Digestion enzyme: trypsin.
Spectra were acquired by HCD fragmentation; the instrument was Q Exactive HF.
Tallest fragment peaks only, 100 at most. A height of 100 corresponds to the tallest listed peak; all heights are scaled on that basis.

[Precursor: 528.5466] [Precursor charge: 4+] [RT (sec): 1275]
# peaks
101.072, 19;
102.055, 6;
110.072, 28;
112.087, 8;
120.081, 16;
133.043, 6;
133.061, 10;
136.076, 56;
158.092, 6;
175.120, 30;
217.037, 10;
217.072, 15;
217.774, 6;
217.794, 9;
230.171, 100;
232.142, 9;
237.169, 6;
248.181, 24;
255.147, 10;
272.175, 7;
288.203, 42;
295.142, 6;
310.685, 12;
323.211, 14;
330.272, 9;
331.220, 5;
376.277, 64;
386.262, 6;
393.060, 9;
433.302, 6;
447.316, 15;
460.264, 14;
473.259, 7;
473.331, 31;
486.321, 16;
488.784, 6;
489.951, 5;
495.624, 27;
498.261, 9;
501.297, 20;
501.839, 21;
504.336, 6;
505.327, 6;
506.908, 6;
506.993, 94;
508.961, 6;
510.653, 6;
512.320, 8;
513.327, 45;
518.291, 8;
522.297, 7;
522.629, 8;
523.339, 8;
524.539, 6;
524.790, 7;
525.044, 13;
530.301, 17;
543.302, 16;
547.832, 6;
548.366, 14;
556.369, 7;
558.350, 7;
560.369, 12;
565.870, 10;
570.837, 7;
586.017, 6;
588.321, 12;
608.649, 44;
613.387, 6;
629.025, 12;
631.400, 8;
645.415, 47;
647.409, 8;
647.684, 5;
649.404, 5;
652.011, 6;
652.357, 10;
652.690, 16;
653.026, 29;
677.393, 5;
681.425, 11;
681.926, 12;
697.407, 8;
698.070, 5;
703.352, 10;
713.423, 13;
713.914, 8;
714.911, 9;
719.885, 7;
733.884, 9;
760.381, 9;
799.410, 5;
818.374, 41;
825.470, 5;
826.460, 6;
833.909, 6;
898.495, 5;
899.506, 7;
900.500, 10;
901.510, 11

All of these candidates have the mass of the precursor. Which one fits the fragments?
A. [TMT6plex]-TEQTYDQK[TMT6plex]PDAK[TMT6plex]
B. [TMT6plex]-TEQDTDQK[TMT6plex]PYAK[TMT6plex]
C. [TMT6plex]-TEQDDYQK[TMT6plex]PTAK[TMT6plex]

C
Compare the matched b and y ions: 6 for A, 7 for B and 15 for C.

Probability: 99%
What each peak is: 230.171 whole tag, 376.277 y1, 136.076 immonium Y, 645.415 y4, 818.374 b5, 501.839 y5++, 101.072 immonium Q, 447.316 y2, 548.366 y3, 460.264 b2, 323.211 y4++, 588.321 b3, 703.352 b4, 565.870 y6++, 733.884 b8++, 647.409 y7++, 556.369 int(K[TMT6plex]PT), 102.055 immonium E, 826.460 y10++, 331.220 b1